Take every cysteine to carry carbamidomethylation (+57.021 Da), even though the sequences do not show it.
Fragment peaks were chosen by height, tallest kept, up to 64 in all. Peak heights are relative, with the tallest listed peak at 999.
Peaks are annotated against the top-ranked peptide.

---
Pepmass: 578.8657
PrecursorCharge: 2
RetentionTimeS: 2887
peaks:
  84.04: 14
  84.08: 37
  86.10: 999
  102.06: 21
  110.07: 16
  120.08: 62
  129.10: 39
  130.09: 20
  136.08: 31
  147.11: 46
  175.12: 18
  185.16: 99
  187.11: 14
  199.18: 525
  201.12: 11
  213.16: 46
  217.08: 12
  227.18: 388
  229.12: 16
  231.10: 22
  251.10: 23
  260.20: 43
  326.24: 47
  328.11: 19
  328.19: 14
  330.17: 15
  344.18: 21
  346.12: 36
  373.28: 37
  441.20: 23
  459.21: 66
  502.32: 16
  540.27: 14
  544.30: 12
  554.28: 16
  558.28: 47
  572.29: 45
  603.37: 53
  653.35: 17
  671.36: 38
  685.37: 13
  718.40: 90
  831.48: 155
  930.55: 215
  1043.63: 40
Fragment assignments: [(84.04, "E-18 immonium"), (84.08, "K-17 immonium"), (86.10, "L/I immonium"), (102.06, "E immonium"), (129.10, "y1-18"), (130.09, "y1-17"), (147.11, "y1"), (185.16, "LV-28 internal"), (199.18, "a2"), (201.12, "LD-28 internal"), (213.16, "LV internal"), (217.08, "DT internal"), (227.18, "b2"), (229.12, "LD internal"), (231.10, "TE internal"), (260.20, "y2"), (326.24, "b3"), (328.11, "DTE-18 internal"), (328.19, "VLD internal"), (330.17, "LDT internal"), (344.18, "TEI internal"), (346.12, "DTE internal"), (373.28, "y3"), (459.21, "LDTE internal"), (502.32, "y4"), (603.37, "y5"), (718.40, "y6"), (831.48, "y7"), (930.55, "y8"), (1043.63, "y9")]
Rank 1: ILVLDTEILK
Posterior probability: 99%
Elemental formula: C54H97N11O16 | Precursor mass error: +4.6 ppm | Bonds covered: 9 of 9 | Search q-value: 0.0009 | Observed mass: 1155.717 Da

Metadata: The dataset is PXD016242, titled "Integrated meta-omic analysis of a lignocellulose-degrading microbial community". Experimental condition: organism: SEM1b microbial consortium (Ruminiclostridium thermocellum, Coprothermobacter proteolyticus, Methanothermobacter thermautotrophicus and others); material: cells from culture; medium: spruce cellulose medium; time: 23 h. Digestion of the proteins employed trypsin. Acquisition details: instrument Q Exactive, fragmentation HCD.